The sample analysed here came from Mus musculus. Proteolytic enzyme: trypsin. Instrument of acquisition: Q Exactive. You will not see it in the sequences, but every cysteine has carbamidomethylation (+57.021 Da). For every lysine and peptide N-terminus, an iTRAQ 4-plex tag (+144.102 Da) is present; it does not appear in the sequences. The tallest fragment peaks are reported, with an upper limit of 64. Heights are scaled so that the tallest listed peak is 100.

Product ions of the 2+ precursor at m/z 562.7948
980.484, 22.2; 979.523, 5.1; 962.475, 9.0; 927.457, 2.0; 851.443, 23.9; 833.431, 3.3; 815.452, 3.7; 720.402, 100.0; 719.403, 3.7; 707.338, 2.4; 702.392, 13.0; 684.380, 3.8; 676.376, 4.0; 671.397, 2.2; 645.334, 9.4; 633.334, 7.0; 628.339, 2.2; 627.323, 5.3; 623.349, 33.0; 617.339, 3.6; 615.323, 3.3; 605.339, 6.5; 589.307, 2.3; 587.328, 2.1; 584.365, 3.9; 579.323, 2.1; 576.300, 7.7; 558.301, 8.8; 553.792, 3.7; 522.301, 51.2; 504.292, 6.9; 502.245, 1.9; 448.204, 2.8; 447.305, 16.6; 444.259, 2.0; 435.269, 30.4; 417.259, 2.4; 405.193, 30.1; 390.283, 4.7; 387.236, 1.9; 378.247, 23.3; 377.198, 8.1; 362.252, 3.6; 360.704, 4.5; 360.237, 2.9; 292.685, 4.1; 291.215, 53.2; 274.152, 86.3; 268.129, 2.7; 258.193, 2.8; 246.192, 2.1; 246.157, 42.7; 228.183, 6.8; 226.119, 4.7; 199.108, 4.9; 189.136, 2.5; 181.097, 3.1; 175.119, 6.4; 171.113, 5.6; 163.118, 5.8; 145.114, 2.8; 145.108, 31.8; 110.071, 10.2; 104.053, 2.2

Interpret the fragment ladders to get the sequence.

Precursor m/z 562.7948, charge 2+, neutral mass 1123.575 Da.

Stepping through the y ions from the C-terminus, beginning from water plus a proton (19.018):
y1 291.215: +272.197 = K(+144.10)
y2 378.247: +87.032 = S
y3 435.269: +57.022 = G
y4 522.301: +87.032 = S
y5 623.349: +101.048 = T
y6 720.402: +97.053 = P
y7 851.443: +131.041 = M
Whole peptide (MH+) minus the last y ion: 273.14 = E with the terminal +144.10

With a proton (1.007) as the starting point, the b ladder from the N-terminus reads:
b1 274.152: +273.145 = E with the terminal +144.10
b2 405.193: +131.041 = M
b3 502.245: +97.052 = P

The sequence assigned to this spectrum is EMPTSGSK, and its computed mass is 1123.579 Da.

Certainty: 0.99
Matched peaks:
y1: 291.215
y2: 378.247
y3: 435.269
y4: 522.301
y5: 623.349
y6: 720.402
y6++: 360.704
y7: 851.443
b1: 274.152
b2: 405.193
b3: 502.245
y2-H2O: 360.237
y3-H2O: 417.259
y4-H2O: 504.292
y5-H2O: 605.339
y6-H2O: 702.392
y7-H2O: 833.431
a1: 246.157
a2: 377.198
precursor-H2O++: 553.792
internal PT-CO: 171.113
internal PT-H2O: 181.097
internal PT: 199.108
imm M: 104.053
whole tag: 145.108